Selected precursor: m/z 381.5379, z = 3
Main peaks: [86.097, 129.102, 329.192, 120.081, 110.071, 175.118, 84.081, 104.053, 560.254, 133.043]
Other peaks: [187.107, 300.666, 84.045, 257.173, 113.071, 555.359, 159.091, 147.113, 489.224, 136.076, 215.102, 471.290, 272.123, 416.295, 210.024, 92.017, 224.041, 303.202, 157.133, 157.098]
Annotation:
* 86.097 = imm. L/I
* 129.102 = a2
* 329.192 = y3
* 175.118 = y1
* 560.254 = y5
* 133.043 = imm. C(cam)
* 187.107 = internal VD-28
* 489.224 = y4
* 215.102 = internal VD
* 272.123 = b3
* 157.098 = b2
Top hit: GVDVLVAC(+57.02)PGR
How sure: 99%
PTMs: carbamidomethylation on C8 | Formula: C48H83N15O15S | Calculated monoisotopic mass: 1141.5914 Da | Mass error: +0.4 ppm | Intensity explained: 61% | Bonds covered: 6 of 10 | Protein's organism: Pseudomonas putida | Observed mass: 1141.592 Da

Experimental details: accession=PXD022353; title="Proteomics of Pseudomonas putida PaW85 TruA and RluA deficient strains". The sample is from Pseudomonas putida KT2440. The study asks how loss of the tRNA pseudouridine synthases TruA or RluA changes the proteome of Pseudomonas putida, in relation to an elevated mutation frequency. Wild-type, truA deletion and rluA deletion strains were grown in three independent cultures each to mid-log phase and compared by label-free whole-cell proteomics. Proteolysis: trypsin. The mass spectrometer used for acquisition was LTQ Orbitrap XL.